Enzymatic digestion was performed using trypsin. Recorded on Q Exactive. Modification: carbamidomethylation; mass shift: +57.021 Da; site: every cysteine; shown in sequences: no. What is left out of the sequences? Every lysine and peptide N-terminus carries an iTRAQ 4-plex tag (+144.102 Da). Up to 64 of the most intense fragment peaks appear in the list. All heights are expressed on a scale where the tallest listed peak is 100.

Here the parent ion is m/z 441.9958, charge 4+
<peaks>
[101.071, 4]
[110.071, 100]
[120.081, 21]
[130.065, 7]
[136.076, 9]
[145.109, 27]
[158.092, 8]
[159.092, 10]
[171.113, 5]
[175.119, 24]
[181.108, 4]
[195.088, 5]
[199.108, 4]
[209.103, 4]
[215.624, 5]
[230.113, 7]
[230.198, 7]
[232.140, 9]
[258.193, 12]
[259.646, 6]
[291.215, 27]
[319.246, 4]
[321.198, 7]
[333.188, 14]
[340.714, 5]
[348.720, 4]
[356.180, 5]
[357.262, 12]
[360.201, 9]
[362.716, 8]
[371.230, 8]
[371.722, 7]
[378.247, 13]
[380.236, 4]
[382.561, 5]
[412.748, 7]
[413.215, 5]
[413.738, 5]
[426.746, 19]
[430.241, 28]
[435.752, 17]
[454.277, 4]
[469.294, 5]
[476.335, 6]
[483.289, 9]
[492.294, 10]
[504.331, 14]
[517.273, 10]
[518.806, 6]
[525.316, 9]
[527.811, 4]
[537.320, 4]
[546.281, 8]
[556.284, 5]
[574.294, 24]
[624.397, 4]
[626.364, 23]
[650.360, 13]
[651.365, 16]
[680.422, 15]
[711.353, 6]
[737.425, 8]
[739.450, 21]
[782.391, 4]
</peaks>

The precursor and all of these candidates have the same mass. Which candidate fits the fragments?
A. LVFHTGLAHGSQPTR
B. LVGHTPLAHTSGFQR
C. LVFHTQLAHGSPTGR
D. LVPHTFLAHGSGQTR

Answer: C
b and y ions matched: 8 for A, 3 for B, 18 for C and 3 for D.

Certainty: 99%
Annotation: 175.119 [y1 +R], 232.140 [y2 +G], 333.188 [y3 +T], 430.241 [y4 +P], 215.624 [y4 2+], 517.273 [y5 +S], 574.294 [y6 +G], 711.353 [y7 +H], 356.180 [y7 2+], 782.391 [y8 +A], 258.193 [b1 +L], 357.262 [b2 +V], 504.331 [b3 +F], 321.198 [b4 2+ +H], 371.722 [b5 2+ +T], 435.752 [b6 2+ +Q], 492.294 [b7 2+ +L], 527.811 [b8 2+ +A], 158.092 [y1-NH3], 413.215 [y4-NH3], 556.284 [y6-H2O], 362.716 [b5-H2O 2+], 426.746 [b6-H2O 2+], 483.289 [b7-H2O 2+], 518.806 [b8-H2O 2+], 230.198 [a1], 476.335 [a3], 171.113 [int PT-CO], 181.108 [int AH-CO], 195.088 [int HG], 199.108 [int PT], 209.103 [int AH], 230.113 [int TQ], 101.071 [imm(Q)], 110.071 [imm(H)], 120.081 [imm(F)], 145.109 [tag ion]